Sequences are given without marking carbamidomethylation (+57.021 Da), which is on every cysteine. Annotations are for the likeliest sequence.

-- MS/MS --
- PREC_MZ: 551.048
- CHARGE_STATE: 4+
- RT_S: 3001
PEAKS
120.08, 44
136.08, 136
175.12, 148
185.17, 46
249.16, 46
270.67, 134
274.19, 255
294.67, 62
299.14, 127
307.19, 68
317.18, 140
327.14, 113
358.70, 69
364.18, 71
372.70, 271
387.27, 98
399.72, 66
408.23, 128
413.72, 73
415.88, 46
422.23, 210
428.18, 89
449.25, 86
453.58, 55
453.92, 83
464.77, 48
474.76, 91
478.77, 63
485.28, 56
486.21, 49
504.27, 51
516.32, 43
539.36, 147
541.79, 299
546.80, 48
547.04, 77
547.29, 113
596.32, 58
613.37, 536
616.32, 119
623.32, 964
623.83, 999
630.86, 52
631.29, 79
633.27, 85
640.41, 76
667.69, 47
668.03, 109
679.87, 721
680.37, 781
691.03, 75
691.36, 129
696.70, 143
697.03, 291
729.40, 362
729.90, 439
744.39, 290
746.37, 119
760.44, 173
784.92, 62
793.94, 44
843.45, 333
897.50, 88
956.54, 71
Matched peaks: y1 +R = 175.12 | y2 +V = 274.19 | y4 +IE = 516.32 | y5 +P = 613.37 | y5++ = 307.19 | y6 +F = 760.44 | y7 +H = 897.50 | y7++ = 449.25 | y9++ +GQ = 541.79 | y10++ +Y = 623.32 | y10+++ = 415.88 | y11++ +L = 679.87 | y11+++ = 453.58 | y12++ +V = 729.40 | b5 = 616.32 | b6 +Q = 744.39 | b6++ = 372.70 | b7 +V = 843.45 | b7++ = 422.23 | b8 +L = 956.54 | b8++ = 478.77 | y13-NH3++ = 784.92 | b6-NH3++ = 364.18 | b7-NH3++ = 413.72 | int(YGQH) = 486.21 | Imm-F = 120.08 | Imm-Y = 136.08 | y11+++ 13C = 453.92 | y10++ 13C = 623.83 | y11++ 13C = 680.37 | y12++ 13C = 729.90
Best hit: ALRQM(+15.99)QVLYGQHFPIEVR
Match confidence: 99%
Other contenders: none
Chemical formula: C99H157N29O26S; Intensity explained: 72%; Cleavages seen: 11 of 17; Protein: Signal transducer and activator of transcription 5A (STAT5A, P42229); Location: 14-31; Order taken from the database: A1-M5, G10-Q11, I15-E16

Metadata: The sample was obtained from Homo sapiens. The method of fragmentation was HCD.